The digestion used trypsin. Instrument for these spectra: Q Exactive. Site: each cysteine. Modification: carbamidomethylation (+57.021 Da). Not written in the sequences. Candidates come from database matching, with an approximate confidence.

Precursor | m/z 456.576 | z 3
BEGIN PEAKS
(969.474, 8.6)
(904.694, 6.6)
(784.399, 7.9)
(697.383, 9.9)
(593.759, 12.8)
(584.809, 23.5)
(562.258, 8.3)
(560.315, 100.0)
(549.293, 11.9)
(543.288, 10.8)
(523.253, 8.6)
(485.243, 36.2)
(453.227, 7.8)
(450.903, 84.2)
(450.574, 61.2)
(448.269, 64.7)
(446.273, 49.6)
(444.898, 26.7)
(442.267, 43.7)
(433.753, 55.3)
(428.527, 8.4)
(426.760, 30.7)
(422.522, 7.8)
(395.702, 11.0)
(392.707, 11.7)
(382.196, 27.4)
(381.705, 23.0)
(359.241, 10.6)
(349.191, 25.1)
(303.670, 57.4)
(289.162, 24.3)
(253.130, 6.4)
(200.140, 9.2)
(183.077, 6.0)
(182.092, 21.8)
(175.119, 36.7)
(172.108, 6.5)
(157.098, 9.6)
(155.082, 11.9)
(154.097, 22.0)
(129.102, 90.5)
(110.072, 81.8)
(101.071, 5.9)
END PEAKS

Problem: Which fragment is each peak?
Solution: 101.071 (a1), 110.072 (imm(H)), 172.108 (a2), 175.119 (y1), 182.092 (b2-18), 183.077 (b2-17), 200.140 (int. AK), 253.130 (b3-18), 349.191 (y6^2+), 359.241 (y3), 392.707 (y7^2+), 395.702 (b8-18^2+), 446.273 (y4), 450.574 (precursor-18^3+), 450.903 (precursor-17^3+), 485.243 (y9^2+), 543.288 (y5-17), 549.293 (y10^2+), 560.315 (y5), 584.809 (y11^2+), 697.383 (y6), 784.399 (y7), 969.474 (y9)

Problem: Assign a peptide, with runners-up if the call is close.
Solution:
#1 QAAKANSHNSALR | firm

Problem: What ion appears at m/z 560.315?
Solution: The peak at m/z 560.315 is assigned to y5, which represents the last 5 residues (NSALR), charge 1+.

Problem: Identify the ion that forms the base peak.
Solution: m/z: 560.315 | Ion: y5 | Description: the last 5 residues (NSALR), charge 1+